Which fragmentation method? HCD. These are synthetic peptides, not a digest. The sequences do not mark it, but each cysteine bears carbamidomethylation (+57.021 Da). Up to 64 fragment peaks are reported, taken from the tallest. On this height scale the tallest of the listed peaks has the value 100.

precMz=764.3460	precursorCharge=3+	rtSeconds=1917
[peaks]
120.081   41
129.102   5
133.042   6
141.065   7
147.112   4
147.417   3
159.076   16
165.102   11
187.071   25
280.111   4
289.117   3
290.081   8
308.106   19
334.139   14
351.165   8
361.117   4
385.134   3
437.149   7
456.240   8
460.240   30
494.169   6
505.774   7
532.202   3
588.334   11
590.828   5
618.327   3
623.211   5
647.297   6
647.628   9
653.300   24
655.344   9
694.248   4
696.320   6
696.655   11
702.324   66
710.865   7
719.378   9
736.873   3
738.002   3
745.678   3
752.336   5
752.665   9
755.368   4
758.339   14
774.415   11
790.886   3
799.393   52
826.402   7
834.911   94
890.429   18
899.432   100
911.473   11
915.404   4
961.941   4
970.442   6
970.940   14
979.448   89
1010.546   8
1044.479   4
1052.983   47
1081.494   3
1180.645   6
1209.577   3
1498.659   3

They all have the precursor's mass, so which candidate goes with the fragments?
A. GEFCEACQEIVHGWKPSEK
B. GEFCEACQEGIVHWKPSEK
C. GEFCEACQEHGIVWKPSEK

Select B (GEFCEACQEGIVHWKPSEK). b and y ions with a match: 18 for A, 22 for B and 18 for C.

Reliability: 99%
Annotated peaks:
120.081 imm. F
129.102 y1-H2O
133.042 imm. C(cam)
147.112 y1
159.076 a2
187.071 b2
280.111 internal FC-CO
290.081 internal CE
308.106 internal FC
334.139 b3
361.117 internal CEA
437.149 internal EFC
456.240 y7++
460.240 y4
494.169 b4
505.774 y8++
588.334 y5
590.828 y10++
623.211 b5
653.300 y16+++
655.344 y11++
694.248 b6
702.324 y17+++
710.865 y12-NH3++
719.378 y12++
758.339 parent-H2O+++
774.415 y6
790.886 y13-NH3++
799.393 y13++
826.402 y14-NH3++
834.911 y14++
890.429 y15-H2O++
899.432 y15++
911.473 y7
970.442 y16-H2O++
970.940 y16-NH3++
979.448 y16++
1010.546 y8
1052.983 y17++
1180.645 y10